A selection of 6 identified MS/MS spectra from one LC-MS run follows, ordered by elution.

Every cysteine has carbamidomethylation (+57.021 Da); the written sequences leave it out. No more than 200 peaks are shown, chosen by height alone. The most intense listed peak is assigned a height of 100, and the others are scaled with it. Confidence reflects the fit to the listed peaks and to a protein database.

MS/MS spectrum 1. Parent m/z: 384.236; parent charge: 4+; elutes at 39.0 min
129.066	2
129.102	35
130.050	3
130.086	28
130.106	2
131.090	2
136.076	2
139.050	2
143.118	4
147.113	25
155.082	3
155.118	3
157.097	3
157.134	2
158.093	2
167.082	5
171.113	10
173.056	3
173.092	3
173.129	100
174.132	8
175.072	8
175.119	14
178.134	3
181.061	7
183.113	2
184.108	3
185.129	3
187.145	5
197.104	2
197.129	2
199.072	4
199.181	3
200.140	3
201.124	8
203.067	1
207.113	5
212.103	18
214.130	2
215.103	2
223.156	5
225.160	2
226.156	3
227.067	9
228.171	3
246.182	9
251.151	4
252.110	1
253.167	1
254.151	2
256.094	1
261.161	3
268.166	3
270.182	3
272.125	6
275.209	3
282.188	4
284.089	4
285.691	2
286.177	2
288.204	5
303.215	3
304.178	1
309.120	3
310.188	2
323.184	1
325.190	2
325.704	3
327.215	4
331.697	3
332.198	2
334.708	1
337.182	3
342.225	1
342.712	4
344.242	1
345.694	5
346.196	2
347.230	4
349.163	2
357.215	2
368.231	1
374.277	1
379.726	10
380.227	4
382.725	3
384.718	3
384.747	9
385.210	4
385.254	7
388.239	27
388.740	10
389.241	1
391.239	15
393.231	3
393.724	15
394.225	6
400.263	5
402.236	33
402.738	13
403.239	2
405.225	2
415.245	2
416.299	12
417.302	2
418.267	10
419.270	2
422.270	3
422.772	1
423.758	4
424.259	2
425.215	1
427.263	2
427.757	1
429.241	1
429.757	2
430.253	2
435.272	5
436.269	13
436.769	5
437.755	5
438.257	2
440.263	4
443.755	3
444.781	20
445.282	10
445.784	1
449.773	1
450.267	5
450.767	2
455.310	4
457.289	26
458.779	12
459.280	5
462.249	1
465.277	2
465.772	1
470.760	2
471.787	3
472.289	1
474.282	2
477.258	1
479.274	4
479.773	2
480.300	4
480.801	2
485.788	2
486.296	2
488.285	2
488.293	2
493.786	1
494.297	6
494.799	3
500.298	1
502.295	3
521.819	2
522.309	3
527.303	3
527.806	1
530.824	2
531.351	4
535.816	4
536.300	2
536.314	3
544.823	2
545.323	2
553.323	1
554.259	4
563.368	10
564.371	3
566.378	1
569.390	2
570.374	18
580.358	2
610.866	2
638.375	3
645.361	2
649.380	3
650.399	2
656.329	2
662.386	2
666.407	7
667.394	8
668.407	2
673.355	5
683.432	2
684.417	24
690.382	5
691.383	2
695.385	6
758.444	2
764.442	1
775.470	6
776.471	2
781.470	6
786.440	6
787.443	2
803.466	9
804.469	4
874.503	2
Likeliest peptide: SIIGRKPNHIATVK (99%)
Calculated mass: 1532.9151 Da
From protein: Large ribosomal subunit protein uL30 (rpmD, Q8RIH4)
Protein positions: 11-24
Marked peaks: {"129.102": "y1-H2O", "130.086": "y1-NH3", "130.106": "y1-H2O isotope", "131.090": "y1-NH3 isotope", "147.113": "y1", "173.129": "a2", "174.132": "a2 isotope", "183.113": "b2-H2O", "201.124": "b2", "228.171": "y2-H2O", "246.182": "y2", "268.166": "int IAT-H2O", "286.177": "int IAT", "325.704": "y6-H2O++", "327.215": "int IGR", "334.708": "y6++", "342.225": "int GRK", "347.230": "y3", "349.163": "int PNH", "368.231": "b7-NH3++", "418.267": "y4", "419.270": "y4 isotope", "430.253": "b12+++", "455.310": "int IGRK", "462.249": "int PNHI", "477.258": "int KPNH", "493.786": "b9-NH3++", "502.295": "b9++", "531.351": "y5", "610.866": "y11++", "650.399": "y6-H2O", "668.407": "y6", "764.442": "y7-H2O"}

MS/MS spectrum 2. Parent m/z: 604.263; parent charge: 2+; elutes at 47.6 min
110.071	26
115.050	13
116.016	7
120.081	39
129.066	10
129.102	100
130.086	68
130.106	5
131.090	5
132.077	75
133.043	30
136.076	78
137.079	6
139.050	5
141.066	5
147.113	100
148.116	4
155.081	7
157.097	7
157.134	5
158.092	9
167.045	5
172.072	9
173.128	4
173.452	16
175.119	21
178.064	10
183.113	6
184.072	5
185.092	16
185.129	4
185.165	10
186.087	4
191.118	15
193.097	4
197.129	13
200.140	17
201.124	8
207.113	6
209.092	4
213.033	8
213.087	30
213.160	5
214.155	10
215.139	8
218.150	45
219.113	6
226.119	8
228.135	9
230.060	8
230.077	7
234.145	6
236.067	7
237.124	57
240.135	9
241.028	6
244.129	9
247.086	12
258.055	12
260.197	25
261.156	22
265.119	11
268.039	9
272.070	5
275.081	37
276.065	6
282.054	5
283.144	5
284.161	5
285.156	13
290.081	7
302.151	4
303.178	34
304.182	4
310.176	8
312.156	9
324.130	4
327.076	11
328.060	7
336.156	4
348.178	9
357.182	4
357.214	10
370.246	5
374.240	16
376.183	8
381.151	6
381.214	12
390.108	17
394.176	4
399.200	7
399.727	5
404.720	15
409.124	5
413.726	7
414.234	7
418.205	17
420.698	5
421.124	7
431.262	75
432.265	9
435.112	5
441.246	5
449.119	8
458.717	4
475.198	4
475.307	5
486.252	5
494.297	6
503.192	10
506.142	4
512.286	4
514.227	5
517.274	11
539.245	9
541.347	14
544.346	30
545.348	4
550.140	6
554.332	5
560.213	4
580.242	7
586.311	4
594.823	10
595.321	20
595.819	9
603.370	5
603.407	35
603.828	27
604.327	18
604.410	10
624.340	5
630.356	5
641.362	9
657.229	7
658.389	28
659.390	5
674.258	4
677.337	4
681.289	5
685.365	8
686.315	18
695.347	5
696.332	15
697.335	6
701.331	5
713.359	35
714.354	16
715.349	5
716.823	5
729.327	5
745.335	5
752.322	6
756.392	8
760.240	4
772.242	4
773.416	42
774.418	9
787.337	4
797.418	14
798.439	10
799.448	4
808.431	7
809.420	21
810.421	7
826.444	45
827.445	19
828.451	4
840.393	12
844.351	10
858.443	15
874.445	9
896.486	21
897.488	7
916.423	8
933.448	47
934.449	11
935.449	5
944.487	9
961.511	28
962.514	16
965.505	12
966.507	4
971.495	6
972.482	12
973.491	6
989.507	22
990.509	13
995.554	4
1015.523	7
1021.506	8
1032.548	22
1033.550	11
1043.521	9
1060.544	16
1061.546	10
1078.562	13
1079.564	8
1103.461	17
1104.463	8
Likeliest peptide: NCCDNLGNIK (99%)
Calculated mass: 1206.5121 Da
From protein: Enhanced serine sensitivity protein SseB (HMPREF0397_0422, D5RB37)
Protein positions: 173-182
Marked peaks: {"129.102": "y1-H2O", "130.086": "y1-NH3", "130.106": "y1-H2O isotope", "131.090": "y1-NH3 isotope", "133.043": "Imm-C(cam)", "147.113": "y1", "148.116": "y1 isotope", "247.086": "a2", "258.055": "b2-NH3", "260.197": "y2", "275.081": "b2", "285.156": "int NLG", "357.214": "y3-NH3", "374.240": "y3", "390.108": "int CDN", "399.200": "int NLGN", "414.234": "y4-NH3", "431.262": "y4", "432.265": "y4 isotope", "435.112": "b3", "458.717": "y8-NH3++", "503.192": "int CDNL", "544.346": "y5", "545.348": "y5 isotope", "550.140": "b4", "641.362": "y6-NH3", "658.389": "y6", "659.390": "y6 isotope", "756.392": "y7-NH3", "760.240": "b6-NH3", "773.416": "y7", "774.418": "y7 isotope", "916.423": "y8-NH3", "933.448": "y8", "934.449": "y8 isotope", "935.449": "y8 2nd isotope"}
Likely interfering peptide: QLGREELYAK, charge 2, m/z 603.83; its peaks: y2 218.150, y3 381.214, y4 494.297, b6 713.359, b7 826.444, y8 965.505, b8 989.507, b9 1060.544

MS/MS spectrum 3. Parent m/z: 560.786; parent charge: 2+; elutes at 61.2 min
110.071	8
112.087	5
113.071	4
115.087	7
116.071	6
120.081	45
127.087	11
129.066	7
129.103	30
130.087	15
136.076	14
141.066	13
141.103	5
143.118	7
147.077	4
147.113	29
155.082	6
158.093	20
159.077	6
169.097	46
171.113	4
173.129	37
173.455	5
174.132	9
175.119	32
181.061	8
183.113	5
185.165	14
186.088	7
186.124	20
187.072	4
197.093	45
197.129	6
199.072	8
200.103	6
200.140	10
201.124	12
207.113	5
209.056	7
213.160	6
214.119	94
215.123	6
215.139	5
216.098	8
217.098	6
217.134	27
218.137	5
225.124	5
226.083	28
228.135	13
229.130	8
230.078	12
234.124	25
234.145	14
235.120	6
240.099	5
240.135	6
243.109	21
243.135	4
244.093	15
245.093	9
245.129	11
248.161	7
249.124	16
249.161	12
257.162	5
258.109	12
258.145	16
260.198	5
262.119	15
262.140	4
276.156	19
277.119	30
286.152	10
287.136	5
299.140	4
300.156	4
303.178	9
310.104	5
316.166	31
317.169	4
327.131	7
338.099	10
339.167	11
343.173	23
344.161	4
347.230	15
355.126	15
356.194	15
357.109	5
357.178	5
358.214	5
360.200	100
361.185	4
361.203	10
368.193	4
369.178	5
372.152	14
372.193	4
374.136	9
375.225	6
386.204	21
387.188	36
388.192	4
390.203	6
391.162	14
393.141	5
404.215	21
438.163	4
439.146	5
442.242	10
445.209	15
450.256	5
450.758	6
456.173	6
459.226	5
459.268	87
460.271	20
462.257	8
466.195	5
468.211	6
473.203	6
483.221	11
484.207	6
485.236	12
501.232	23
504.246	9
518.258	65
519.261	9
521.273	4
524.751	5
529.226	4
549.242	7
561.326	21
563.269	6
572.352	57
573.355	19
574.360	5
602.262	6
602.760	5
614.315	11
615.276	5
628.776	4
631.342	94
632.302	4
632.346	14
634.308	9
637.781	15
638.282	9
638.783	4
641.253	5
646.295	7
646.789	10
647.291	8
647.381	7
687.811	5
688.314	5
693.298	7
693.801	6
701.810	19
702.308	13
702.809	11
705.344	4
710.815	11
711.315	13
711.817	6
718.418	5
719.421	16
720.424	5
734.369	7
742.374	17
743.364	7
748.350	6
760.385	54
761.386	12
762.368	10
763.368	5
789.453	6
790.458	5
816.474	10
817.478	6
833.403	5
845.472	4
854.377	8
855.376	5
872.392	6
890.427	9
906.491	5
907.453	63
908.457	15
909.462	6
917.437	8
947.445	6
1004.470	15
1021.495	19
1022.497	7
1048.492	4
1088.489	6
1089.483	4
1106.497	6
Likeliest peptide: VNFELNQEK (99%)
Calculated mass: 1119.5560 Da
From protein: Outer membrane efflux protein (tolC, D5REV9)
Protein positions: 371-379
Marked peaks: {"120.081": "Imm-F", "129.103": "y1-H2O", "130.087": "y1-NH3", "147.113": "y1", "186.124": "a2", "197.093": "b2-NH3", "214.119": "b2", "215.123": "b2 isotope", "258.145": "y2-H2O", "276.156": "y2", "339.167": "int ELN-H2O", "343.173": "b3-H2O", "344.161": "b3-NH3", "356.194": "int LNQ", "357.178": "int ELN", "361.185": "b3", "372.152": "int NQE", "372.193": "int FEL-H2O", "386.204": "y3-H2O", "387.188": "y3-NH3", "388.192": "y3-NH3 isotope", "390.203": "int FEL", "391.162": "int NFE", "404.215": "y3", "473.203": "b4-NH3", "485.236": "int ELNQ", "501.232": "y4-NH3", "504.246": "int NFEL", "518.258": "y4", "519.261": "y4 isotope", "614.315": "y5-NH3", "631.342": "y5", "632.346": "y5 isotope", "742.374": "y6-H2O", "743.364": "y6-NH3", "760.385": "y6", "761.386": "y6 isotope", "890.427": "y7-NH3", "907.453": "y7", "908.457": "y7 isotope", "909.462": "y7 2nd isotope", "1004.470": "y8-NH3", "1021.495": "y8", "1022.497": "y8 isotope"}

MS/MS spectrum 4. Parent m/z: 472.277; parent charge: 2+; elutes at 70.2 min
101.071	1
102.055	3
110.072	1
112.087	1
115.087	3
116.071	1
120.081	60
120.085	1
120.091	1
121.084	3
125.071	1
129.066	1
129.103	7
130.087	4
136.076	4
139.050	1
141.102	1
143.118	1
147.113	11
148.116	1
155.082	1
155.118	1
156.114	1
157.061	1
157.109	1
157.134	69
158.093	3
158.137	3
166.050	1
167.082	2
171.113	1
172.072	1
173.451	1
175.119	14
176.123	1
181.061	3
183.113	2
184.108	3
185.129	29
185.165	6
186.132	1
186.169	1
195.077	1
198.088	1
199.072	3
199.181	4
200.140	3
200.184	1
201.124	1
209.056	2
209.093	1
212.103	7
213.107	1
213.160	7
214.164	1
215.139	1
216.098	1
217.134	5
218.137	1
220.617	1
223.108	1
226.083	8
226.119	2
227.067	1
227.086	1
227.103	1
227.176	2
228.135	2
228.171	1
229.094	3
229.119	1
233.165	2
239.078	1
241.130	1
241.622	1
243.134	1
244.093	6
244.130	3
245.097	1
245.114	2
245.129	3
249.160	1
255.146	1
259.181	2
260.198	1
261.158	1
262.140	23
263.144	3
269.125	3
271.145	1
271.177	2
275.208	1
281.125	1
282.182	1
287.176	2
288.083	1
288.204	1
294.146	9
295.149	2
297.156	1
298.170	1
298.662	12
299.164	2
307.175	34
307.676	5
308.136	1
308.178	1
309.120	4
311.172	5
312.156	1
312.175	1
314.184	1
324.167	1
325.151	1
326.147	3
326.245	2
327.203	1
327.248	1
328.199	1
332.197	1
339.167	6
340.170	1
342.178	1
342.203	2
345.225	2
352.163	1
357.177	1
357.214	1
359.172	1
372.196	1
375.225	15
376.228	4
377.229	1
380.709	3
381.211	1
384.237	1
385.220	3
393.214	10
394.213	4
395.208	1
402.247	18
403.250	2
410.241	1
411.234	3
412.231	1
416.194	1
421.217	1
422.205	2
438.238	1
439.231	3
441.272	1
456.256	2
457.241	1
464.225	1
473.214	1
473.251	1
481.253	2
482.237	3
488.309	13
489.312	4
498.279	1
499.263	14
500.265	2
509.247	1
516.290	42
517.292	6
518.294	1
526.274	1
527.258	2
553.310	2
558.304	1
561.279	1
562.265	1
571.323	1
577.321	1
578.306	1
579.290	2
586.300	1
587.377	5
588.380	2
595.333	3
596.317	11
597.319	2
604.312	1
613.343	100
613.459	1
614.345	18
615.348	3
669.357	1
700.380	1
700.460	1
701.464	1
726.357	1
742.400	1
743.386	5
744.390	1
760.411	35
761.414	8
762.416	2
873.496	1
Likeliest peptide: ENLVILDK (90%)
Calculated mass: 942.5386 Da
From protein: Threonine/alanine tRNA ligase second additional domain protein (HMPREF0397_2077, D5RFU2)
Protein positions: 48-55
Marked peaks: {"102.055": "a1", "129.103": "y1-H2O", "130.087": "y1-NH3", "147.113": "y1", "148.116": "y1 isotope", "216.098": "a2", "226.083": "b2-H2O", "227.067": "b2-NH3", "227.086": "b2-H2O isotope", "244.093": "b2", "244.130": "y2-H2O", "245.097": "b2 isotope", "245.114": "y2-NH3", "262.140": "y2", "263.144": "y2 isotope", "339.167": "b3-H2O", "340.170": "b3-H2O isotope", "357.177": "b3", "357.214": "y3-H2O", "375.225": "y3", "376.228": "y3 isotope", "377.229": "y3 2nd isotope", "438.238": "b4-H2O", "488.309": "y4", "489.312": "y4 isotope", "587.377": "y5", "588.380": "y5 isotope", "700.460": "y6", "701.464": "y6 isotope"}
Likely interfering peptide: AIFPNGGLR, charge 2, m/z 472.77; its peaks: y1 175.119, b2 185.129, y2 288.204, b3 332.197, y3 345.225, y4 402.247, y5 516.290, y6 613.343, y7 760.411, y8 873.496

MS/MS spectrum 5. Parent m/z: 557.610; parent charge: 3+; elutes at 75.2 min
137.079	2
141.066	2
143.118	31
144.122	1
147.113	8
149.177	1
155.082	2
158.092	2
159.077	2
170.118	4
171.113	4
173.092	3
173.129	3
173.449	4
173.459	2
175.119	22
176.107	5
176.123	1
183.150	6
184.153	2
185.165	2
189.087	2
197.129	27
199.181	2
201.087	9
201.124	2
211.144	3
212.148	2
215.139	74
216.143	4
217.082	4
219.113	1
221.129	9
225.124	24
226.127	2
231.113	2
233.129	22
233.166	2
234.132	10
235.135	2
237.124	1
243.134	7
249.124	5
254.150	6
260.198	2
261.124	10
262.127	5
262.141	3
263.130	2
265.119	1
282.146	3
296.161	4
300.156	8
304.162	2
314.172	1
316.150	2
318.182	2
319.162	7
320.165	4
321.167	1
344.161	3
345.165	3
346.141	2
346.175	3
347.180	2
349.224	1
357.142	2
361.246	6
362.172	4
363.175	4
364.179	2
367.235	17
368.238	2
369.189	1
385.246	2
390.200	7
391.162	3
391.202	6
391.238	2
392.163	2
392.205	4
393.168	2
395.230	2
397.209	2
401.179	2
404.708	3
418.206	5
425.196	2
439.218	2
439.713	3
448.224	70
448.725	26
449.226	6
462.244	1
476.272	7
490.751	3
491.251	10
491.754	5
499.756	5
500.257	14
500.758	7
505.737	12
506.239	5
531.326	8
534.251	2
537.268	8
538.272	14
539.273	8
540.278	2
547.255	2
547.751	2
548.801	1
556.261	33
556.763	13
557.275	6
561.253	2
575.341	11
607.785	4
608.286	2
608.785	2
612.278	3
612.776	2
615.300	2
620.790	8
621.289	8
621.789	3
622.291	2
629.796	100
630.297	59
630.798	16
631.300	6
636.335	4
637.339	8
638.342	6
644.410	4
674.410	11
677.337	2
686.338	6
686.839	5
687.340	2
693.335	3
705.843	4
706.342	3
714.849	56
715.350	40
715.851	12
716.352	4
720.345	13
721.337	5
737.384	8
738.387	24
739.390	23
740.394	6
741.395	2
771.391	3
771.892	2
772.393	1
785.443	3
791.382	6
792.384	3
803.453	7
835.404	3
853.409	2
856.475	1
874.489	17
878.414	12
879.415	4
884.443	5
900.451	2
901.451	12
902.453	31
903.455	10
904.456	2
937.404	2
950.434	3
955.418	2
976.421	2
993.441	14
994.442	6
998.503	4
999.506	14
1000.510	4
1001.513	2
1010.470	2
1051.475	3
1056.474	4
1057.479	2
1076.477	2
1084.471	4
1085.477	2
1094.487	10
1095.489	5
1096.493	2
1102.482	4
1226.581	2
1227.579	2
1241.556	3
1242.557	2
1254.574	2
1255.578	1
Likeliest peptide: ELGIFTDSAYRNER (99%)
Calculated mass: 1669.8060 Da
From protein: Phenylalanine--tRNA ligase beta subunit (pheT, Q8RHB5)
Protein positions: 350-363
Marked peaks: {"141.066": "int SA-H2O", "143.118": "int LG-CO", "144.122": "int LG-CO isotope", "158.092": "y1-NH3", "159.077": "int SA", "171.113": "int LG", "175.119": "y1", "176.123": "y1 isotope", "189.087": "int TD-CO", "215.139": "a2", "216.143": "a2 isotope", "217.082": "int TD", "221.129": "int FT-CO", "225.124": "b2-H2O", "226.127": "b2-H2O isotope", "231.113": "int FT-H2O", "243.134": "b2", "249.124": "int FT", "282.146": "b3-H2O", "300.156": "b3", "304.162": "y2", "318.182": "int GIF", "369.189": "y5++", "395.230": "b4-H2O", "401.179": "y3-NH3", "404.708": "y6++", "418.206": "y3", "439.218": "y7-H2O++", "439.713": "y7-NH3++", "448.224": "y7++", "448.725": "y7++ isotope", "449.226": "y7++ 2nd isotope", "505.737": "y8++", "506.239": "y8++ isotope", "547.255": "y9-H2O++", "547.751": "y9-NH3++", "620.790": "y10-H2O++", "621.289": "y10-H2O++ isotope", "621.789": "y10-H2O++ 2nd isotope", "622.291": "y10-H2O++ 3rd isotope", "629.796": "y10++", "630.297": "y10++ isotope", "630.798": "y10++ 2nd isotope", "631.300": "y10++ 3rd isotope", "677.337": "y11-H2O++", "686.338": "y11++", "686.839": "y11++ isotope", "687.340": "y11++ 2nd isotope", "705.843": "y12-H2O++", "706.342": "y12-H2O++ isotope", "714.849": "y12++", "715.350": "y12++ isotope", "715.851": "y12++ 2nd isotope", "716.352": "y12++ 3rd isotope", "720.345": "y5-NH3", "771.391": "y13++", "771.892": "y13++ isotope", "772.393": "y13++ 2nd isotope", "791.382": "y6-NH3", "792.384": "y6-NH3 isotope", "878.414": "y7-NH3", "879.415": "y7-NH3 isotope", "993.441": "y8-NH3", "994.442": "y8-NH3 isotope", "1010.470": "y8", "1094.487": "y9-NH3", "1095.489": "y9-NH3 isotope", "1096.493": "y9-NH3 2nd isotope", "1241.556": "y10-NH3", "1242.557": "y10-NH3 isotope"}

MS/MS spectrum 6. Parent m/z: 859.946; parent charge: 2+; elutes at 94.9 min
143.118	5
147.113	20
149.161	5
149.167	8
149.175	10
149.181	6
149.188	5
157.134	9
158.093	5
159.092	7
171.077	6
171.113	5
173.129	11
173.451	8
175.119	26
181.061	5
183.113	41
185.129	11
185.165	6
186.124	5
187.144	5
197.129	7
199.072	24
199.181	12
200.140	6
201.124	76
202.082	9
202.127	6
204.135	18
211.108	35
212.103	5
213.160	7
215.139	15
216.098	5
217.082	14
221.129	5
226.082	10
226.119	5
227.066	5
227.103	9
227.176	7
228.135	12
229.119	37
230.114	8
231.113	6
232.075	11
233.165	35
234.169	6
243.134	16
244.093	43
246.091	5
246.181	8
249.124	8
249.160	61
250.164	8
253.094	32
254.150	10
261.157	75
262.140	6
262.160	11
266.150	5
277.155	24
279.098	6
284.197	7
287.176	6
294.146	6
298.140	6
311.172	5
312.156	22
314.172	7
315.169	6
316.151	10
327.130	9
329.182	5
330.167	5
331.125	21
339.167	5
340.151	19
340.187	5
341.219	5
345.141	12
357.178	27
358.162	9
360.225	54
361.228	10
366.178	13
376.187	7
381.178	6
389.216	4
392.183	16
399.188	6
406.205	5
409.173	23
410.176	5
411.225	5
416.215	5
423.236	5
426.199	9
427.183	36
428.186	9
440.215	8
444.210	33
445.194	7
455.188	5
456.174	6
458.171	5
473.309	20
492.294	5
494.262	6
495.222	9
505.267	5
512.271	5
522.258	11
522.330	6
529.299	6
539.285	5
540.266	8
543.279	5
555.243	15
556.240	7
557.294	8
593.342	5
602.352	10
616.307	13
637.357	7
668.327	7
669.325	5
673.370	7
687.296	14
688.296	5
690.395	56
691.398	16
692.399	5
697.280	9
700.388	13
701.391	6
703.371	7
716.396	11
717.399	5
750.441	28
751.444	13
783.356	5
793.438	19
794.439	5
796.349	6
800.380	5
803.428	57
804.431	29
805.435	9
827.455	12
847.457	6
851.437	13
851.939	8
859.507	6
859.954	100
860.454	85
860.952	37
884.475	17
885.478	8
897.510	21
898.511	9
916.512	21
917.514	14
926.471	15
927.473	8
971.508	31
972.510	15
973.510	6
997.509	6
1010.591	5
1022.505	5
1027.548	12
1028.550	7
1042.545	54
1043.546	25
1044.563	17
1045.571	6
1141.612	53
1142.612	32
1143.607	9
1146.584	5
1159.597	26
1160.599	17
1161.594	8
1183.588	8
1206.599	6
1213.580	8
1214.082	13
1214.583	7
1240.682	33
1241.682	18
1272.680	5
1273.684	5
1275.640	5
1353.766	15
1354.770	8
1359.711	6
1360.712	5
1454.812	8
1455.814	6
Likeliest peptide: AIELNRNDAWIFTR (85%)
Calculated mass: 1717.8900 Da
From protein: Tetratricopeptide repeat protein (HMPREF0397_0106, D5RA71)
Protein positions: 207-220
Marked peaks: {"157.134": "a2", "158.093": "y1-NH3", "159.092": "Imm-W", "175.119": "y1", "185.129": "b2", "314.172": "b3", "406.205": "y3-NH3", "423.236": "y3", "703.371": "y11++", "793.438": "y6", "794.439": "y6 isotope", "851.437": "p-NH3++", "851.939": "p-NH3++ isotope", "859.954": "p++", "860.454": "p++ isotope", "860.952": "p++ 2nd isotope", "926.471": "b8", "927.473": "b8 isotope", "997.509": "b9", "1022.505": "y8", "1183.588": "b10"}
Likely interfering peptide: EVESLDQISNEIVGGK, charge 2, m/z 858.94; its peaks: y1 147.113, y2 204.135, b2 229.119, y3 261.157, b3 358.162, y4 360.225, b4 445.194, y5 473.309, y6 602.352, y7 716.396, y8 803.428, y9 916.512, y10 1044.563, y11 1159.597, y12 1272.680, y13 1359.711

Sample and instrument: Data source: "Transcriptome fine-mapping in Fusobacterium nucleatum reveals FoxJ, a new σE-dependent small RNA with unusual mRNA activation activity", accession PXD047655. Sampled organism(s): Fusobacterium nucleatum subsp. nucleatum ATCC 23726. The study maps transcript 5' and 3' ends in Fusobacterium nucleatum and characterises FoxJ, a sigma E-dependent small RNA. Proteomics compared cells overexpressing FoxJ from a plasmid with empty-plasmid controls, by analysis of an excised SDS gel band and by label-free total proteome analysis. Sample details: strain: ATCC 23726; material: cells; genome: NZ_CP028109.1. The protease used was trypsin. Spectra were acquired by HCD fragmentation; the instrument was Orbitrap Fusion.